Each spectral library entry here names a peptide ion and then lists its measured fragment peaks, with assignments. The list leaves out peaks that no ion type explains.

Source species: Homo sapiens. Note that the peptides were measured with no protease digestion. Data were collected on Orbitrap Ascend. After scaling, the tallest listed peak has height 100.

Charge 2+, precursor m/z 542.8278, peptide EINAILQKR
1. m/z: 175.1192 | I: 8 y1
2. m/z: 215.1392 | I: 32 a2
3. m/z: 225.1235 | I: 3 b2-H2O
4. m/z: 243.1337 | I: 5 b2
5. m/z: 299.1719 | I: 3 internal INA
6. m/z: 303.2155 | I: 4 y2
7. m/z: 329.2240 | I: 3 y5++
8. m/z: 339.1669 | I: 14 b3-H2O
9. m/z: 357.1774 | I: 4 b3
10. m/z: 364.7426 | I: 4 y6++
11. m/z: 410.2037 | I: 10 b4-H2O
12. m/z: 428.2130 | I: 7 b4
13. m/z: 431.2732 | I: 9 y3
14. m/z: 523.2894 | I: 2 b5-H2O
15. m/z: 657.4409 | I: 26 y5
16. m/z: 728.4788 | I: 20 y6
17. m/z: 825.4949 | I: 13 y7-NH3
18. m/z: 842.5232 | I: 81 y7
19. m/z: 955.6062 | I: 7 y8
20. m/z: 1084.6514 | I: 100 p
Assignment confidence: almost certain

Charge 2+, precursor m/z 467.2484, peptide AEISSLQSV
1. m/z: 118.0863 | I: 16 y1
2. m/z: 173.0922 | I: 100 a2
3. m/z: 173.1287 | I: 8 internal IS-CO
4. m/z: 187.1080 | I: 42 y2-H2O
5. m/z: 201.0870 | I: 32 b2
6. m/z: 201.1231 | I: 13 internal IS
7. m/z: 205.1184 | I: 56 y2
8. m/z: 242.1496 | I: 11 internal LQ
9. m/z: 314.1714 | I: 11 b3
10. m/z: 315.1674 | I: 7 y3-H2O
11. m/z: 383.1910 | I: 8 b4-H2O
12. m/z: 401.2024 | I: 7 b4
13. m/z: 470.2237 | I: 13 b5-H2O
14. m/z: 488.2338 | I: 9 b5
15. m/z: 583.3099 | I: 9 b6-H2O
16. m/z: 601.3250 | I: 6 b6
17. m/z: 602.3107 | I: 6 y6-H2O
Assignment confidence: almost certain